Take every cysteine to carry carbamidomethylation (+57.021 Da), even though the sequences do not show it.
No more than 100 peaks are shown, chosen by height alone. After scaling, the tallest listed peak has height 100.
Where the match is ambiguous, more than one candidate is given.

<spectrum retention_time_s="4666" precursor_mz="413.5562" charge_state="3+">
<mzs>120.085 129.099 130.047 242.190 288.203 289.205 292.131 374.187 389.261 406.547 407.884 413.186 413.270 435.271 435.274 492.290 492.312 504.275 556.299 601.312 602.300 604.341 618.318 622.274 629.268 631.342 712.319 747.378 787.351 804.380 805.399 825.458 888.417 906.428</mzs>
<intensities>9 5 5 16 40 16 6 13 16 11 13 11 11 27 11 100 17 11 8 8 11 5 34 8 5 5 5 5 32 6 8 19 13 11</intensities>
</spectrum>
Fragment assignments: 288.203 (y2+ +LR) | 435.271 (y3+ +F) | 492.290 (y4+ +G) | 242.190 (b2+ +KL) | 389.261 (b3+ +F) | 504.275 (b4+ +D) | 618.318 (b5+ +N) | 747.378 (b6+ +E) | 374.187 (b6++) | 804.380 (b7+ +G) | 787.351 (b7-NH3+) | 407.884 (precursor-NH3+++) | 289.205 (y2+ isotope)
Top candidate: KLFDNEGFLR
Match confidence: 0.99
Mods: none; Molecular formula: C57H87N15O16; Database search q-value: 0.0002; Neutral mass: 1237.647 Da; Order not shown by the fragments: K1-L2, L9-R10

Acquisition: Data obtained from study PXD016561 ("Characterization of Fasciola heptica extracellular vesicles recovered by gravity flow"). Species sampled: Fasciola hepatica. Proteolytic enzyme: trypsin.